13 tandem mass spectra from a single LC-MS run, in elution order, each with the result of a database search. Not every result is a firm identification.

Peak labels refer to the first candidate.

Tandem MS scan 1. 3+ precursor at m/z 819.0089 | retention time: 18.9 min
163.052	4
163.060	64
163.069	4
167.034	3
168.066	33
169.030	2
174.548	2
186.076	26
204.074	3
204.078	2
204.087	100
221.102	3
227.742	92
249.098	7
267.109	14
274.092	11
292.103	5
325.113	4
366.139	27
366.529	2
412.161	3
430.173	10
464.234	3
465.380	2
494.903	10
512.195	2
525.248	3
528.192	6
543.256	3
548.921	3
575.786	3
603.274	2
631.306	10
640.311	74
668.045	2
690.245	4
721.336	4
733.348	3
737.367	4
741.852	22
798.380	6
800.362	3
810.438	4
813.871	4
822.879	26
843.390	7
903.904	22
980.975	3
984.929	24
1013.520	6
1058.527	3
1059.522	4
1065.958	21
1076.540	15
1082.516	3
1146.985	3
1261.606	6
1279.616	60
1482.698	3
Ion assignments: {"y7": 810.438, "b2 +EH": 267.109, "b3 +Y": 430.173, "b4 +L": 543.256, "b2-H2O": 249.098, "b3-H2O": 412.161, "b4-H2O": 525.248, "b7-H2O": 798.380, "ox HexNAc-2H2O": 168.066, "ox HexNAc-H2O": 186.076, "ox HexNAc": 204.087, "ox HexHexNAc": 366.139, "Y2³⁺": 494.903, "ox Hex2HexNAc": 528.192, "Y3³⁺": 548.921, "Y1²⁺": 640.311, "Y2²⁺": 741.852, "Y3²⁺": 822.879, "Y4²⁺": 903.904, "Y5²⁺": 984.929, "Y0": 1076.540, "Y1": 1279.616, "Y2": 1482.698}
Possible sequences:
1. EHYLSSVNK carrying about 1378 Da of N-glycan of unsettled composition [fairly high]

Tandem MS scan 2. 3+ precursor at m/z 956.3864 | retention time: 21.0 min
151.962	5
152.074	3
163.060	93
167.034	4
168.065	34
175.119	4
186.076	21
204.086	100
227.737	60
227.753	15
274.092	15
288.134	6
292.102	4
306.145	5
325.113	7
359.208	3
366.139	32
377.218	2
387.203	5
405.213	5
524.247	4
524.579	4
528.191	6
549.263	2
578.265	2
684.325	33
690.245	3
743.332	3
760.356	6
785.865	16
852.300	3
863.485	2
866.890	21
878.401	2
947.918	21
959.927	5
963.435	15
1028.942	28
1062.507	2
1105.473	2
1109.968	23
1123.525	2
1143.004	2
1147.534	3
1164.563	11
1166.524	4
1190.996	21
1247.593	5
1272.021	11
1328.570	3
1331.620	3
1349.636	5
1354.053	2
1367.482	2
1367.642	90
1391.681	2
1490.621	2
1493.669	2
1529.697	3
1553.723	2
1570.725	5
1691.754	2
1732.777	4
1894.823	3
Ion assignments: {"y1 +R": 175.119, "y5": 549.263, "b3 +FGT": 306.145, "b4 +V": 405.213, "b8": 760.356, "b3-H2O": 288.134, "b4-H2O": 387.203, "b8-NH3": 743.332, "a4": 377.218, "ox HexNAc-2H2O": 168.065, "ox HexNAc-H2O": 186.076, "ox HexNAc": 204.086, "ox HexHexNAc": 366.139, "Y2³⁺": 524.247, "ox Hex2HexNAc": 528.191, "Y3³⁺": 578.265, "Y1²⁺": 684.325, "Y2²⁺": 785.865, "Y3²⁺": 866.890, "Y4²⁺": 947.918, "Y5²⁺": 1028.942, "Y0": 1164.563, "Y1": 1367.642, "Y2": 1570.725, "Y3": 1732.777, "Y4": 1894.823, "Y2³⁺ 13C": 524.579}
Possible sequences:
1. FGTVPNGSTER with an N-glycan of about 1703 Da, composition not settled [fairly high]

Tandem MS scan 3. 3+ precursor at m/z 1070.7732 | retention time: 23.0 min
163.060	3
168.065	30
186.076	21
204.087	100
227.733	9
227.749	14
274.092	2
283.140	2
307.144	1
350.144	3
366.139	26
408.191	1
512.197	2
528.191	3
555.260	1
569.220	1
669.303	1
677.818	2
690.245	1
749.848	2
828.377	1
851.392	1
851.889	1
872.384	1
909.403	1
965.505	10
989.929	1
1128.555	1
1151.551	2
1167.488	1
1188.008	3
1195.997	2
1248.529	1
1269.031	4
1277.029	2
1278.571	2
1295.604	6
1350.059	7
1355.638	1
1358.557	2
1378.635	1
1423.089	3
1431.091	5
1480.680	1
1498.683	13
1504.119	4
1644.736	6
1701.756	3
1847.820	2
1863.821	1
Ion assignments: {"y2 +C(+57.02)K": 307.144, "y3 +T": 408.191, "y4 +F": 555.260, "y5 +N": 669.303, "y10": 1151.551, "ox HexNAc-2H2O": 168.065, "ox HexNAc-H2O": 186.076, "ox HexNAc": 204.087, "ox HexHexNAc": 366.139, "ox HexHexNAcFuc": 512.197, "ox Hex2HexNAc": 528.191, "Y1²⁺": 749.848, "Y0": 1295.604, "Y1": 1498.683, "Y1+Fuc": 1644.736, "Y2": 1701.756, "Y2+Fuc": 1847.820, "Y3": 1863.821, "int(PGQ)": 283.140}
Possible sequences:
1. GSPGQTVNFTC(+57.02)K, glycosylated (about 1915 Da of glycan, composition uncertain) [fairly high]

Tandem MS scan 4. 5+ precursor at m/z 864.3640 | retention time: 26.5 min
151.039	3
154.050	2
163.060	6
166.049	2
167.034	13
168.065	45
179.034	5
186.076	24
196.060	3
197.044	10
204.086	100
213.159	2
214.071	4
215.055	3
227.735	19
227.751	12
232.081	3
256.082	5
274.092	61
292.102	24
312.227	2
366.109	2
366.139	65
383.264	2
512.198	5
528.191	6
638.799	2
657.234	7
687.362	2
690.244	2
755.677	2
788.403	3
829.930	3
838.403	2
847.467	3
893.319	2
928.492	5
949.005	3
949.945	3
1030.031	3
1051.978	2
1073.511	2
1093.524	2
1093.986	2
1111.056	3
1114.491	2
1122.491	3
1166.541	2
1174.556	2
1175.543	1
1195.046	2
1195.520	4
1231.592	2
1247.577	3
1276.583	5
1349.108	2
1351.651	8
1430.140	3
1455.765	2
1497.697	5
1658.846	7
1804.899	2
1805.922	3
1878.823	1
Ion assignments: {"y10": 1073.511, "b2 +VL": 213.159, "b3 +V": 312.227, "b4 +A": 383.264, "ox HexNAc-2H2O": 168.065, "ox HexNAc-H2O": 186.076, "ox HexNAc": 204.086, "ox NeuAc-H2O": 274.092, "ox NeuAc": 292.102, "ox HexHexNAc": 366.139, "ox HexHexNAcFuc": 512.198, "ox Hex2HexNAc": 528.191, "ox HexHexNAcNeuAc": 657.234, "Y1²⁺": 829.930, "Y4²⁺": 1093.524, "Y5²⁺": 1174.556, "Y0": 1455.765, "Y1": 1658.846, "Y1+Fuc": 1804.899}
Possible sequences:
1. VLVAPPSEEANTTK carrying about 2862 Da of N-glycan of unsettled composition [fairly high]

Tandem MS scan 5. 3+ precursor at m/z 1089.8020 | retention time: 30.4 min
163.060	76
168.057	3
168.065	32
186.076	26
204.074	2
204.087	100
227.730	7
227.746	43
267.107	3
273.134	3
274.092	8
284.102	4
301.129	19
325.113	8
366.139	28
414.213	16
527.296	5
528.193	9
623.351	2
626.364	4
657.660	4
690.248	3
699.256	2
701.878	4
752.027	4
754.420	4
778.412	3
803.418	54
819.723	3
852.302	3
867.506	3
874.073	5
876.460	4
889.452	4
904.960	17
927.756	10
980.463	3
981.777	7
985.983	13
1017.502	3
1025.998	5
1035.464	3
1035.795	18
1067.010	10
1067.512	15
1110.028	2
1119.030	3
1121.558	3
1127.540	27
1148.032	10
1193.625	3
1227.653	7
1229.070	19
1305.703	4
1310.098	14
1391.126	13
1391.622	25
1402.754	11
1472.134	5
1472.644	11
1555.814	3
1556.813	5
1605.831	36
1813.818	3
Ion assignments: {"y8": 876.460, "b2 +YH": 301.129, "b3 +I": 414.213, "b4 +I": 527.296, "b5 +V": 626.364, "b6 +Q": 754.420, "b7 +L": 867.506, "a2": 273.134, "ox HexNAc-2H2O": 168.065, "ox HexNAc-H2O": 186.076, "ox HexNAc": 204.087, "ox HexHexNAc": 366.139, "ox Hex2HexNAc": 528.193, "Y3³⁺": 657.660, "Y0²⁺": 701.878, "Y1²⁺": 803.418, "Y2²⁺": 904.960, "Y3²⁺": 985.983, "Y4²⁺": 1067.010, "Y5²⁺": 1148.032, "Y0": 1402.754, "Y1": 1605.831, "Y4²⁺ 13C": 1067.512}
Possible sequences:
1. YHIIVQLGNMSK plus an N-glycan near 1865 Da; its composition is open [fairly high]

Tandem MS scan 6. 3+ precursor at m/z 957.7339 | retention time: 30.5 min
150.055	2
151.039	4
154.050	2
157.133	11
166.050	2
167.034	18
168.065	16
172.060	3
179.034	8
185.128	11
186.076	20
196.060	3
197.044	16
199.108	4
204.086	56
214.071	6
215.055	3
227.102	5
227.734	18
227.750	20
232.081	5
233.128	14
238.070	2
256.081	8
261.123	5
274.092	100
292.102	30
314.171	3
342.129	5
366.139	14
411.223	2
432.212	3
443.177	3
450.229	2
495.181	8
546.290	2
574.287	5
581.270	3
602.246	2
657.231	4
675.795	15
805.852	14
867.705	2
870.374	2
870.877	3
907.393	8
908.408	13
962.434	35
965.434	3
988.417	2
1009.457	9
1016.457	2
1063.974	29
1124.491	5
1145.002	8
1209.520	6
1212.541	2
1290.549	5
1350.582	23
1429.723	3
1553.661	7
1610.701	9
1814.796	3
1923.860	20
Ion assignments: {"y4": 450.229, "y5 +M": 581.270, "y8 +PTE": 908.408, "y9 +T": 1009.457, "y10 +D": 1124.491, "y12 +PE": 1350.582, "y12²⁺": 675.795, "y14 +PY": 1610.701, "y14²⁺": 805.852, "y15²⁺ +E": 870.374, "b2 +AL": 185.128, "b3 +E": 314.171, "b4 +P": 411.223, "b5 +Y": 574.287, "b9": 1016.457, "a2": 157.133, "a5": 546.290, "ox HexNAc-2H2O": 168.065, "ox HexNAc-H2O": 186.076, "ox HexNAc": 204.086, "ox NeuAc-H2O": 274.092, "ox NeuAc": 292.102, "ox HexHexNAc": 366.139, "ox HexHexNAcNeuAc": 657.231, "Y0²⁺": 962.434, "Y1²⁺": 1063.974, "Y0": 1923.860, "int(TP)": 199.108, "int(EP)": 227.102, "int(PY-CO)": 233.128, "int(PY)": 261.123, "int(PED)": 342.129, "int(PEDT)": 443.177, "int(PYPED)": 602.246, "y15²⁺ 13C": 870.877}
Possible sequences:
1. ALEPYPEDTPTEMTSSR with O-linked sugar of composition HexNAc1Hex1NeuAc2 (+947.323 Da); the site is not settled [fairly high]

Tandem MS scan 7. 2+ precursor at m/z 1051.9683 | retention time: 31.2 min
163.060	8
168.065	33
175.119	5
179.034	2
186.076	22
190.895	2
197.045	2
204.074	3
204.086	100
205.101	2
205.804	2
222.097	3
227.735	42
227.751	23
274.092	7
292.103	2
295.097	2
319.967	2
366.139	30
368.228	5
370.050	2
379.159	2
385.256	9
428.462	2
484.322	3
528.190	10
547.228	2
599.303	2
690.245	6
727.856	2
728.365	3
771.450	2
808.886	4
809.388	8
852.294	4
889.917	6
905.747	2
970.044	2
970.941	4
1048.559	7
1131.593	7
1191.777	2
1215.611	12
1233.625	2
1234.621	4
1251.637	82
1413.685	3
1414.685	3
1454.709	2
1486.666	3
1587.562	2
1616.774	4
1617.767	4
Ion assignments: {"y1 +R": 175.119, "y3 +PI": 385.256, "y4 +V": 484.322, "y6 +TW": 771.450, "b3 +NYT": 379.159, "y3-NH3": 368.228, "b4-H2O": 547.228, "ox HexNAc-2H2O": 168.065, "ox HexNAc-H2O": 186.076, "ox HexNAc": 204.086, "ox HexHexNAc": 366.139, "ox Hex2HexNAc": 528.190, "Y2²⁺": 727.856, "Y3²⁺": 808.886, "Y4²⁺": 889.917, "Y5²⁺": 970.941, "Y0": 1048.559, "Y1": 1251.637, "Y2": 1454.709, "Y3": 1616.774, "Y3²⁺ 13C": 809.388, "Y3 13C": 1617.767}
Possible sequences:
1. NYTWVPIR plus an N-glycan near 1054 Da; its composition is open [fairly high]

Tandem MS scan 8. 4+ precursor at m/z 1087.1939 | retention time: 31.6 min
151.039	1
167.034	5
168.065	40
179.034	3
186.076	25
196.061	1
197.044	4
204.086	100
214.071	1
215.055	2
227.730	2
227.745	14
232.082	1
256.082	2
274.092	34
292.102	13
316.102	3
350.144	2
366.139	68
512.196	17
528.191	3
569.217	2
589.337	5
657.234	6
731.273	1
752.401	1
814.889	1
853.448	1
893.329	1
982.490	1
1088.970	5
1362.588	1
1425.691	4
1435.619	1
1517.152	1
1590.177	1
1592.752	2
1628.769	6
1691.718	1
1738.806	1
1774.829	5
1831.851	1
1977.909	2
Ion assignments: {"y5": 589.337, "y6 +Y": 752.401, "y7 +T": 853.448, "y8 +E": 982.490, "ox HexNAc-2H2O": 168.065, "ox HexNAc-H2O": 186.076, "ox HexNAc": 204.086, "ox NeuAc-H2O": 274.092, "ox NeuAc": 292.102, "ox HexHexNAc": 366.139, "ox HexHexNAcFuc": 512.196, "ox Hex2HexNAc": 528.191, "ox HexHexNAcNeuAc": 657.234, "Y1²⁺": 814.889, "Y0": 1425.691, "Y1": 1628.769, "Y1+Fuc": 1774.829, "Y2": 1831.851, "Y2+Fuc": 1977.909}
Possible sequences:
1. N(+2919.04)ESLETYPLTMK via the M+1 peak [fairly high]
Matched intensity: 85%

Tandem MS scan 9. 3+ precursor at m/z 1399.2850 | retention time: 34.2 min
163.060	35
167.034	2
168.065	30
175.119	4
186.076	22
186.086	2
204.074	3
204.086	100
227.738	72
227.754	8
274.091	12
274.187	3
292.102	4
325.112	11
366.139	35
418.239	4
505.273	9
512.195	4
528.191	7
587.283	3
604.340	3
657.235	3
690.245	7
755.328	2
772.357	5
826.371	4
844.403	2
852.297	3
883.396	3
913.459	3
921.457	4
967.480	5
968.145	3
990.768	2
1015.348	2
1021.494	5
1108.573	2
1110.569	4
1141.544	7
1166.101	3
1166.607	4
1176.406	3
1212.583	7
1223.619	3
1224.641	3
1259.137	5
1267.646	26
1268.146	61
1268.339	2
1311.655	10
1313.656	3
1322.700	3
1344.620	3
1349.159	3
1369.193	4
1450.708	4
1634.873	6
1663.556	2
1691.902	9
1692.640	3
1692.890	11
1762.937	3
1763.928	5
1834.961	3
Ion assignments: {"y1 +R": 175.119, "y2 +V": 274.187, "y4 +GS": 418.239, "y5 +S": 505.273, "y6 +V": 604.340, "y11": 1108.573, "b6": 587.283, "b8 +NA": 772.357, "b14": 1322.700, "b8-NH3": 755.328, "b9-NH3": 826.371, "b10-NH3": 883.396, "ox HexNAc-2H2O": 168.065, "ox HexNAc-H2O": 186.076, "ox HexNAc": 204.086, "ox HexHexNAc": 366.139, "ox Hex2HexNAc": 528.191, "Y0²⁺": 1166.101, "Y1²⁺": 1267.646, "Y2²⁺": 1369.193, "int(NA)": 186.086, "Y0²⁺ 13C": 1166.607, "Y1²⁺ 13C": 1268.146}
Possible sequences:
1. VTNSNANAAGPLIVAGYNVSGSVR with an N-glycan of about 1865 Da, composition not settled [fairly high]

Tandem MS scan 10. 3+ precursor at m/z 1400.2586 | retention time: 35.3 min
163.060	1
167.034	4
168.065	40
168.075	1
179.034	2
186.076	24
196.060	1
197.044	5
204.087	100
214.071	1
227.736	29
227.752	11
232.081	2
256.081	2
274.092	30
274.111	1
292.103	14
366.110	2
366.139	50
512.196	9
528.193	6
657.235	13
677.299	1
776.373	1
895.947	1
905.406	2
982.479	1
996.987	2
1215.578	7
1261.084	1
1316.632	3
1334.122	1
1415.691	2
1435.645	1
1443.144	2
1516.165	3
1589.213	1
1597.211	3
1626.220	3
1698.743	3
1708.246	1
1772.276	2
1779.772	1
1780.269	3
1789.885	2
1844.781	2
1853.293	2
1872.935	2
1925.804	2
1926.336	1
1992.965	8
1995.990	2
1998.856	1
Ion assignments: {"y5": 677.299, "y6 +V": 776.373, "y7 +E": 905.406, "y10 +PNV": 1215.578, "y11 +T": 1316.632, "y12 +V": 1415.691, "ox HexNAc-2H2O": 168.065, "ox HexNAc-H2O": 186.076, "ox HexNAc": 204.087, "ox NeuAc-H2O": 274.092, "ox NeuAc": 292.103, "ox HexHexNAc": 366.139, "ox HexHexNAcFuc": 512.196, "ox Hex2HexNAc": 528.193, "ox HexHexNAcNeuAc": 657.235, "Y1²⁺": 996.987, "Y0": 1789.885, "Y1": 1992.965}
Possible sequences:
1. FLNVTPNVEVNVEC(+57.02)R carrying about 2409 Da of N-glycan of unsettled composition [fairly high]

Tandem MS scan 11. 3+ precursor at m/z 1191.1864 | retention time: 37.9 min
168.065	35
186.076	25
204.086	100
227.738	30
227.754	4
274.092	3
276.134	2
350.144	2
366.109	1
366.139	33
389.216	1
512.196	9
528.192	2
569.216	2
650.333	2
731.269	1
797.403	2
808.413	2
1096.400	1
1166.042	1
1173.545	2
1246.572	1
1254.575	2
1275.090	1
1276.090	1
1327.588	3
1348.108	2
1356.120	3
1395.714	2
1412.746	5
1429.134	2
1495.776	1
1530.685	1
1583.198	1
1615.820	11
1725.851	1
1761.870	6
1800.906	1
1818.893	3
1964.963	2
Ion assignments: {"y6": 650.333, "y7 +F": 797.403, "b2 +FQ": 276.134, "b3 +L": 389.216, "ox HexNAc-2H2O": 168.065, "ox HexNAc-H2O": 186.076, "ox HexNAc": 204.086, "ox HexHexNAc": 366.139, "ox HexHexNAcFuc": 512.196, "ox Hex2HexNAc": 528.192, "Y1²⁺": 808.413, "Y0": 1412.746, "Y1": 1615.820, "Y1+Fuc": 1761.870, "Y2": 1818.893, "Y2+Fuc": 1964.963}
Possible sequences:
1. FQLLNFSSSELK with an N-glycan of about 2159 Da, composition not settled [fairly high]

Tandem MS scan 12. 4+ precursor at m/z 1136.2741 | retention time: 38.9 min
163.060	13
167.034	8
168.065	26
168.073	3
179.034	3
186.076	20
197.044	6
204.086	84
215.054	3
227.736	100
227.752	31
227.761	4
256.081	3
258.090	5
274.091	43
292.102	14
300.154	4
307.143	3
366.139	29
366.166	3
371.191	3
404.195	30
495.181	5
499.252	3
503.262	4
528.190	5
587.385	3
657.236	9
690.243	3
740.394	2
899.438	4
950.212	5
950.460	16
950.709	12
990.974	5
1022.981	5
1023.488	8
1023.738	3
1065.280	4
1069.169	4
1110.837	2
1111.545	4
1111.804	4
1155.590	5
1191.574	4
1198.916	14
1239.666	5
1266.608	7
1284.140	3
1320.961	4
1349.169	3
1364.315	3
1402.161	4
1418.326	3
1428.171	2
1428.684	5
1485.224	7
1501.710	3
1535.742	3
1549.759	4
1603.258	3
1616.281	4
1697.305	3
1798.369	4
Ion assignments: none
Possible sequences: unidentified

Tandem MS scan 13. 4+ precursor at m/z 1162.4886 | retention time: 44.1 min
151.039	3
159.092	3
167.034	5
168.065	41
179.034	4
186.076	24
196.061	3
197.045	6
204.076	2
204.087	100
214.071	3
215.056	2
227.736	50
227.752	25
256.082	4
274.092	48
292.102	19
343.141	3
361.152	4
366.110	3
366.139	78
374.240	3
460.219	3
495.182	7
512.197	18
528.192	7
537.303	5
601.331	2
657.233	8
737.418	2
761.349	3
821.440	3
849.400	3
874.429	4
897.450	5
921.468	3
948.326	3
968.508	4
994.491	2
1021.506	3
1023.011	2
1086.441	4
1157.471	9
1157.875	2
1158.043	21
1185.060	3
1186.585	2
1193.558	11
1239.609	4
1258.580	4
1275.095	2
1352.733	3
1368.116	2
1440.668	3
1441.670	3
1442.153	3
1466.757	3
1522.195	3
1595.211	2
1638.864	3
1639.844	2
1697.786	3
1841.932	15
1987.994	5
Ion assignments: {"y3 +LNK": 374.240, "b3 +MTQ": 361.152, "b7": 761.349, "b8 +I": 874.429, "b9 +F": 1021.506, "y5-NH3": 601.331, "b3-H2O": 343.141, "ox HexNAc-2H2O": 168.065, "ox HexNAc-H2O": 186.076, "ox HexNAc": 204.087, "ox NeuAc-H2O": 274.092, "ox NeuAc": 292.102, "ox HexHexNAc": 366.139, "ox HexHexNAcFuc": 512.197, "ox Hex2HexNAc": 528.192, "ox HexHexNAcNeuAc": 657.233, "Y1²⁺": 921.468, "Y1+Fuc²⁺": 994.491, "Y2²⁺": 1023.011, "Y4²⁺": 1185.060, "Y0": 1638.864, "Y1": 1841.932, "Y1+Fuc": 1987.994}
Possible sequences:
1. MTQESALIFPFLN(+3007.06)K via the M+1 peak [fairly high]
Matched intensity: 63%

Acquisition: The digestion used trypsin. The fragments were produced by HCD.